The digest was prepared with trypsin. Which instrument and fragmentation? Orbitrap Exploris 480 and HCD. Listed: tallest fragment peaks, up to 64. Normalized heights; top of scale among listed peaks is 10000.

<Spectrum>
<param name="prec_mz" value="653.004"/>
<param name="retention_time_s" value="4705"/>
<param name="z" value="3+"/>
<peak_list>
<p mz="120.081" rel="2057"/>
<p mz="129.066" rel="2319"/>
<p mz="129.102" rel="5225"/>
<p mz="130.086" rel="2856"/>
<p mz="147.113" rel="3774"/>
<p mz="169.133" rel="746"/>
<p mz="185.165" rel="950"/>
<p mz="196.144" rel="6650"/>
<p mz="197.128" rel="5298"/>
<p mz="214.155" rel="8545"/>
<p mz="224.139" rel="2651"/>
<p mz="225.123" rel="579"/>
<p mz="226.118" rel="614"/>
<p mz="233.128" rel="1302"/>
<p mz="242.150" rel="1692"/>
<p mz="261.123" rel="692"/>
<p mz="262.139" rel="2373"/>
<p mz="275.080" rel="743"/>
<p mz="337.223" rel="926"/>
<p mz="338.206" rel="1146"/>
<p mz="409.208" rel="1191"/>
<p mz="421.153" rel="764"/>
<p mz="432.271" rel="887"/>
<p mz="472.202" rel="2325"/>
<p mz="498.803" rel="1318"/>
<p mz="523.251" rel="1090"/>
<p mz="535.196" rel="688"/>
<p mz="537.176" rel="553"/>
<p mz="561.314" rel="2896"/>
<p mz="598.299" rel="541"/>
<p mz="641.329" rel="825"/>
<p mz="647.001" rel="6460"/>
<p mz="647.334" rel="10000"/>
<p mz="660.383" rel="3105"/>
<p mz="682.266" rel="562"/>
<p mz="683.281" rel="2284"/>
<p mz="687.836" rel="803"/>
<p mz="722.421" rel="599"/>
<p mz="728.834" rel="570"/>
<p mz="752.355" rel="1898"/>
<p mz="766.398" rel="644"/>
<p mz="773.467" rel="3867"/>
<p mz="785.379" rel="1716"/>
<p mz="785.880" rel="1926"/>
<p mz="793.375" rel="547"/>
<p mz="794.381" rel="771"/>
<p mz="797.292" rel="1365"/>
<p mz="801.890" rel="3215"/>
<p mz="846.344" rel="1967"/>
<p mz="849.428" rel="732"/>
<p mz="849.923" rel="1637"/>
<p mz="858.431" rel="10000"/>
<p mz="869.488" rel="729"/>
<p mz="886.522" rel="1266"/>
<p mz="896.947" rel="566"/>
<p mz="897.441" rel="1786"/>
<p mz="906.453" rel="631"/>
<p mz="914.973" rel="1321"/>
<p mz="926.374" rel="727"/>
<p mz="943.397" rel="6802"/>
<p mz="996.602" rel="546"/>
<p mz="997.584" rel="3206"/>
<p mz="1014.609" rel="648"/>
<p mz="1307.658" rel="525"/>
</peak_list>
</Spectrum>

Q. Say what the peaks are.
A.
120.081 imm(F)
129.102 y1-H2O
130.086 y1-NH3
147.113 y1
214.155 a2
224.139 b2-H2O
225.123 b2-NH3
233.128 internal PY-CO
242.150 b2
261.123 internal PY
262.139 y2
275.080 internal C[+57.0215]N
337.223 b3-H2O
338.206 b3-NH3
409.208 y3
421.153 internal PYC[+57.0215]
432.271 internal RFK
472.202 y7²⁺
498.803 b8-H2O²⁺
523.251 y4
535.196 internal PYC[+57.0215]N
537.176 internal C[+57.0215]NFD
561.314 internal ERFK
647.001 prec-H2O³⁺
647.334 prec-NH3³⁺
682.266 internal PYC[+57.0215]NF
683.281 y5
687.836 y10²⁺
722.421 b6-NH3
752.355 y11²⁺
793.375 y12-NH3²⁺
797.292 internal PYC[+57.0215]NFD
801.890 y12²⁺
846.344 y6
849.428 y13-H2O²⁺
849.923 y13-NH3²⁺
858.431 y13²⁺
869.488 b7-NH3
886.522 b7
896.947 b14-H2O²⁺
897.441 b14-NH3²⁺
906.453 y14-NH3²⁺
914.973 y14²⁺
926.374 y7-NH3
943.397 y7
996.602 b8-H2O
997.584 b8-NH3
1014.609 b8

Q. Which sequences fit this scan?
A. QILVERFKPYC[+57.0215]NFDK
Confidence: 99%

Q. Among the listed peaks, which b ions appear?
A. b2, b7 and b8.

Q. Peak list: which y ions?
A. y1, y2, y3, y4, y5, y6, y7, y10, y11, y12, y13 and y14.

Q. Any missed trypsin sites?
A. The missed-cleavage count is 1, with no cut after R6.

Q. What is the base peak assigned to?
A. The peak at m/z 647.334 is assigned to prec-NH3³⁺, which represents the whole peptide after loss of ammonia.